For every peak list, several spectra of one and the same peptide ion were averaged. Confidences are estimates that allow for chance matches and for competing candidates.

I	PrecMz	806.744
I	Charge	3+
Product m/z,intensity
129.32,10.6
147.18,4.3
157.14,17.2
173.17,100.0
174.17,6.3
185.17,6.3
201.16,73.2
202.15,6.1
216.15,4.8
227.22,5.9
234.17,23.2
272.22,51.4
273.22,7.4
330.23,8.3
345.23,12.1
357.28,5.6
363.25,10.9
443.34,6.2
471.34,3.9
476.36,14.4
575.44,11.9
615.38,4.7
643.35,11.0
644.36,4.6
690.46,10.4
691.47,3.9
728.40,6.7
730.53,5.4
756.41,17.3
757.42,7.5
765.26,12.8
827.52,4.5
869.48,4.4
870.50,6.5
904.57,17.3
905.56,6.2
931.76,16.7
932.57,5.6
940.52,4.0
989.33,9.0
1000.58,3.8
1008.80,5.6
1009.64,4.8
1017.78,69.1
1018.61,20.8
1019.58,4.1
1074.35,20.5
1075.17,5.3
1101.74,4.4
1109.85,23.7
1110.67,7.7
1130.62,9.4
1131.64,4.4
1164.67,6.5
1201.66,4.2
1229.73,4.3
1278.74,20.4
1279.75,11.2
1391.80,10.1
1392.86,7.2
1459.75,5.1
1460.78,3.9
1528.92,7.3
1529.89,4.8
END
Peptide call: SLAIGDGFEHINFLVDDVLESK, 99%
Modified residues: none
Explained intensity: 70%
Bond coverage: 16 of 21
Fragment matches: {"y1": 147.18, "a2": 173.17, "b2": 201.16, "y2-H2O": 216.15, "y2": 234.17, "b3": 272.22, "y3-H2O": 345.23, "a4": 357.28, "y3": 363.25, "y4": 476.36, "y5": 575.44, "y6": 690.46, "y6 isotope": 691.47, "y13²⁺": 765.26, "y8": 904.57, "y8 isotope": 905.56, "y16²⁺": 931.76, "y17²⁺": 989.33, "y9-NH3": 1000.58, "y18²⁺": 1017.78, "y19²⁺": 1074.35, "y20²⁺": 1109.85, "y10": 1164.67, "y11": 1278.74, "y11 isotope": 1279.75, "y12": 1391.80, "y12 isotope": 1392.86, "y13": 1528.92, "y13 isotope": 1529.89}

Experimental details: Taxon: Zea mays. Ion dissociation was performed by HCD. Fragment tolerance: 0.5 m/z.